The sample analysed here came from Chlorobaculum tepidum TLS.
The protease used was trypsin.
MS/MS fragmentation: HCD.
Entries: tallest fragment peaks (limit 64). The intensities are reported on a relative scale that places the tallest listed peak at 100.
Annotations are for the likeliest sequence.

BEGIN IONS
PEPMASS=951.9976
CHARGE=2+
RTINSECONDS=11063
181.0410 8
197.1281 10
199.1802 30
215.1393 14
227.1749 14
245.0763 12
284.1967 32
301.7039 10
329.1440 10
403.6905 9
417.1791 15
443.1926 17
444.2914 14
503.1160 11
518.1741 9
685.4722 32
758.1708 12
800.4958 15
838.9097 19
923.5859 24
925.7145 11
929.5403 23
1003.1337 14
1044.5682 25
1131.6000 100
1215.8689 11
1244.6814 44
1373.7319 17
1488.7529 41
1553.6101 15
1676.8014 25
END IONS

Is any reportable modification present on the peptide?
No, nothing to report.

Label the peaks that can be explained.
199.1802: a_2
227.1749: b_2
245.0763: int DE
284.1967: b_3
417.1791: int LGMD
444.2914: y_4
685.4722: y_6
800.4958: y_7
838.9097: y_15²⁺
929.5403: y_8
1044.5682: y_9
1131.6000: y_10
1244.6814: y_11
1373.7319: y_12
1488.7529: y_13
1676.8014: y_15

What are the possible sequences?
ILGMDELSDEDKLVVAR (99%)

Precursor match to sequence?
m/z (calc) = 951.9957; error = +2.0 ppm.

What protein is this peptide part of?
ATP synthase subunit beta 2 (atpD2, Q8KAC9), residues 379 to 395.

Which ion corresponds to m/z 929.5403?
The annotation at m/z 929.5403 is y_8, which stands for the last 8 residues (EDKLVVAR), charge 1+.